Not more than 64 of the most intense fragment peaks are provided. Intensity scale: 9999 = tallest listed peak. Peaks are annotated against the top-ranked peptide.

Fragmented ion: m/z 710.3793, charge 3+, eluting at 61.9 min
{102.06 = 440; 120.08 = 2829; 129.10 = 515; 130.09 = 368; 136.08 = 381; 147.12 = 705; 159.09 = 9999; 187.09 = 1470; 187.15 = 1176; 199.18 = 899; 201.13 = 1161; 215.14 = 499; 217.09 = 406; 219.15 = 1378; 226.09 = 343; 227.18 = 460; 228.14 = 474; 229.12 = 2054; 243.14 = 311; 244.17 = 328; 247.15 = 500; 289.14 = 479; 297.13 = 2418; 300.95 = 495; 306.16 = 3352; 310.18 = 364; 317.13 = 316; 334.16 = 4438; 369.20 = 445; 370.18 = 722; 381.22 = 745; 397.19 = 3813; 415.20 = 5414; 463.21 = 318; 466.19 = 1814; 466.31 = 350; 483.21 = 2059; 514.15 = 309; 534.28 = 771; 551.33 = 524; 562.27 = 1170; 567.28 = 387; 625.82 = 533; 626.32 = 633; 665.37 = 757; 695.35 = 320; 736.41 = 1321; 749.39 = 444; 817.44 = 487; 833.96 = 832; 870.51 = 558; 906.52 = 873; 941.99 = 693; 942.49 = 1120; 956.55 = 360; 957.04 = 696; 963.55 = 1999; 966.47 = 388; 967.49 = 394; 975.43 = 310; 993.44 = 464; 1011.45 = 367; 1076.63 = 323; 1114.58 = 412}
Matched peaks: 147.12 (y1), 310.18 (y2), 381.22 (y3), 551.33 (y5), 665.37 (y6), 736.41 (y7), 906.52 (y9), 963.55 (y10), 1076.63 (y11), 833.96 (y17^2), 941.99 (y19^2), 247.15 (b2), 129.10 (y1-18), 130.09 (y1-17), 219.15 (a2), 120.08 (F immonium), 136.08 (Y immonium), 942.49 (y19^2+i)
Best hit: VFDTPLAESAIGGLANGLAYK and a sodium ion in place of a proton (+21.982 Da), position not fixed by the fragments - more likely than not
Measured neutral mass: 2128.116 Da

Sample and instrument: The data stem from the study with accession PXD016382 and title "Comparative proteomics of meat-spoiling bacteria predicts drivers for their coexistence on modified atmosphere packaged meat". The sample: material: bacterial cells; medium: meat simulation medium; time: exponential growth phase. Proteolysis: trypsin. Spectra from Q Exactive HF-X, fragmentation method HCD.